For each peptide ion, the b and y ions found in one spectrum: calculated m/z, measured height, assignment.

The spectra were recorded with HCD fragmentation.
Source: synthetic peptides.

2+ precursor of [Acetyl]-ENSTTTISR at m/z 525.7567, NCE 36
```text
#1 175.119,69 = y1
#2 262.151,41 = y2
#3 286.103,23 = b2
#4 373.135,6 = b3
#5 375.235,30 = y3
#6 476.283,46 = y4
#7 577.330,100 = y5
#8 678.378,70 = y6
#9 765.410,52 = y7
#10 879.453,27 = y8
```

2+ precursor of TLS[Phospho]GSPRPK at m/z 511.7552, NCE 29
```text
#1 147.113,2 = y1
#2 215.139,60 = b2
#3 244.166,18 = y2
#4 292.679,3 = y5^2
#5 382.137,11 = b3
#6 404.689,35 = y7^2
#7 461.231,6 = y8^2
#8 497.319,91 = y4
#9 584.352,20 = y5
#10 641.373,56 = y6
#11 779.345,8 = b7
#12 808.371,100 = y7
```

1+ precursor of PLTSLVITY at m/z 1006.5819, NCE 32
```text
#1 211.144,34 = b2
#2 283.129,6 = y2
#3 312.192,58 = b3
#4 399.224,45 = b4
#5 512.308,98 = b5
#6 611.376,100 = b6
#7 724.460,15 = b7
```

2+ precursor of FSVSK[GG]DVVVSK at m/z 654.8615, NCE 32
```text
#1 147.113,18 = y1
#2 234.145,63 = y2
#3 235.108,34 = b2
#4 333.213,34 = y3
#5 334.176,2 = b3
#6 421.208,2 = b4
#7 432.282,21 = y4
#8 444.761,6 = y7^2
#9 488.277,31 = y8^2
#10 531.350,15 = y5
#11 537.811,24 = y9^2
#12 581.327,12 = y10^2
#13 646.377,36 = y6
#14 663.346,5 = b5
#15 778.373,5 = b6
#16 877.441,10 = b7
#17 888.515,25 = y7
#18 975.547,100 = y8
#19 1074.615,28 = y9
#20 1075.578,12 = b9
#21 1161.647,12 = y10
```